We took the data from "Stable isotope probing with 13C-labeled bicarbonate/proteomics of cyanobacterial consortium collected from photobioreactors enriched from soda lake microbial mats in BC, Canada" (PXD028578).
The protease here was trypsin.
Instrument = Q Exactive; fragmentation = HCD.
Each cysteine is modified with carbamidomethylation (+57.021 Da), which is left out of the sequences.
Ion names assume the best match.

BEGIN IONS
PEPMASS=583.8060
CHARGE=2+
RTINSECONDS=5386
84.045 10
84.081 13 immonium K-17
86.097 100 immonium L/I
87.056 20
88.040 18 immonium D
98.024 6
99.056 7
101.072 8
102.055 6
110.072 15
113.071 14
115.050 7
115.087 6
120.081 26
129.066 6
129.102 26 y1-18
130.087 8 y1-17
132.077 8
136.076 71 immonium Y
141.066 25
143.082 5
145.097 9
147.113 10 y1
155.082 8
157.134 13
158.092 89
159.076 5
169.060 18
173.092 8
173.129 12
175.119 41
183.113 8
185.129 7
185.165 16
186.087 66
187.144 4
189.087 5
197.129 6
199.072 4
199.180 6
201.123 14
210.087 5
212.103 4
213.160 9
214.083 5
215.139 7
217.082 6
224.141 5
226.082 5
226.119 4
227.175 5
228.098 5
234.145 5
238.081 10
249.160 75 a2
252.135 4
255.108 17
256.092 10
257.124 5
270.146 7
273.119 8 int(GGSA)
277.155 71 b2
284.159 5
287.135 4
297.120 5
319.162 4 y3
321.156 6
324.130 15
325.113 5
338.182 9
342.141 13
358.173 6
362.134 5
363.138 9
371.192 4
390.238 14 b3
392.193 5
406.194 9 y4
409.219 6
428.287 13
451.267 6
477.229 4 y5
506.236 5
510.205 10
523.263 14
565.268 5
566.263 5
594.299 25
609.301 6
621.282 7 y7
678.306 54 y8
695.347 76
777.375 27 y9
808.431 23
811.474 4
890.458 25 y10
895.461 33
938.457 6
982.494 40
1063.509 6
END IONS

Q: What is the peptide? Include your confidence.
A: YLLVGGSASGDK [0.99]

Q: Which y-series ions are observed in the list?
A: y1, y3, y4, y5, y7, y8, y9 and y10.

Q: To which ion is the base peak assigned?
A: It is immonium L/I at m/z 86.097: the immonium ion of leucine or isoleucine.

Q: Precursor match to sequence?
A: Referenced to the computed m/z of 583.8062, the error is -0.4 ppm.